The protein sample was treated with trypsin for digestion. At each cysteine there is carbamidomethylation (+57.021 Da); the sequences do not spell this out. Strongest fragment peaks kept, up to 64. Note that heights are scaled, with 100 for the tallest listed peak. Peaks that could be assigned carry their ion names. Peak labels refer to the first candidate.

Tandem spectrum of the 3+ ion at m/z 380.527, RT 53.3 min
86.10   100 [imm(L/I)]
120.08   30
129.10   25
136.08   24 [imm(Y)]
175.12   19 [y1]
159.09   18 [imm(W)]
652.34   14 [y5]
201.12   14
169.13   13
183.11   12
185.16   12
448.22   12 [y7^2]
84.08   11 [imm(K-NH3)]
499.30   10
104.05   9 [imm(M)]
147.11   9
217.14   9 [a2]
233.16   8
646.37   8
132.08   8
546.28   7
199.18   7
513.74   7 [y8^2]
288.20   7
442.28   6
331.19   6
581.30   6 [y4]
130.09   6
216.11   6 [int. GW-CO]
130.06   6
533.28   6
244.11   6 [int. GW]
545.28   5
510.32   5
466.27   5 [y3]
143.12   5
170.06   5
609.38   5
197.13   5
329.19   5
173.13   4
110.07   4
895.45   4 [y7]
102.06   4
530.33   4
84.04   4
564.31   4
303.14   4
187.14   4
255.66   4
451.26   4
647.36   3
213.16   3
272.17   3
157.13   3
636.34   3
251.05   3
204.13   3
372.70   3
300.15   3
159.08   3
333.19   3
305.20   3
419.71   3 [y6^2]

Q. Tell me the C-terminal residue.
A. R, arginine.

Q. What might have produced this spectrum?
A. IMGWADKYR
Reliability: firm, 99%
Other contenders: none

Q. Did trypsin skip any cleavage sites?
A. 1 (after K7).

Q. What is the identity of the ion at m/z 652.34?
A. Peak m/z 652.34 -> y5: the last 5 residues (ADKYR), charge 1+.

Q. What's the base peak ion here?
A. You are looking at imm(L/I) at m/z 86.10, which corresponds to the immonium ion of leucine or isoleucine.

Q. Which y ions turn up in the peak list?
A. y1, y3, y4, y5, y6, y7 and y8.